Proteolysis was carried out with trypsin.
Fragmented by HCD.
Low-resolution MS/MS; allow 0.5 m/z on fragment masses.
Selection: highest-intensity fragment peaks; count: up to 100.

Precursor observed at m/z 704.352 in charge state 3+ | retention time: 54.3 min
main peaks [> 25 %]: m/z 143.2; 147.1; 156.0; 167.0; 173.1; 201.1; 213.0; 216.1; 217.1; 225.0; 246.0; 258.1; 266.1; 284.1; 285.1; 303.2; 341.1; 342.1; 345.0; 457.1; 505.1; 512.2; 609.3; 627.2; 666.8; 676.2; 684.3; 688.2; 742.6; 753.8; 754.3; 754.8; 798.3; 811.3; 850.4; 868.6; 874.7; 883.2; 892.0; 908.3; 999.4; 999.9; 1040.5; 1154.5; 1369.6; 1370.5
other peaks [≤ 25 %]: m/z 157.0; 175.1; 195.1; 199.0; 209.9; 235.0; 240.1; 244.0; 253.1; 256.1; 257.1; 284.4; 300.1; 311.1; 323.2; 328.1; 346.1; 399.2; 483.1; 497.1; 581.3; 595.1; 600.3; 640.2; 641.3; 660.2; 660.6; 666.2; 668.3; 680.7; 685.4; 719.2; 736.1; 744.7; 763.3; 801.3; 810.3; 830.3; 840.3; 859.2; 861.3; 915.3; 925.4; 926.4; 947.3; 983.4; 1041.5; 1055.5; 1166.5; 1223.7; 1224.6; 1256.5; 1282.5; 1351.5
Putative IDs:
#1 LSQEFHSLED[Carbamidomethyl]KLDLDHK | very weak, 30%
#2 LSQEFHSLE[Carbamidomethyl]DKLDLDHK | very weak, 20%
#3 LSQEFHSLEDKLD[Carbamidomethyl]LDHK | very weak, 15%
#4 LSQEFHSLEDK[Carbamidomethyl]LDLDHK | very weak, 10%
The fragments leave the site open.
Ions assigned (first sequence): [(147.1, "y1"), (173.1, "a2"), (201.1, "b2"), (266.1, "y2-H2O"), (284.1, "y2"), (311.1, "b3-H2O"), (399.2, "y3"), (512.2, "y4"), (627.2, "y5"), (666.8, "y16 3+"), (754.3, "y12 2+"), (801.3, "a7"), (811.3, "b7-H2O"), (892.0, "y14 2+"), (983.4, "b16 2+"), (999.9, "y16 2+"), (1040.5, "y8"), (1041.5, "y8 isotope"), (1282.5, "y10"), (1369.6, "y11"), (1370.5, "y11 isotope")]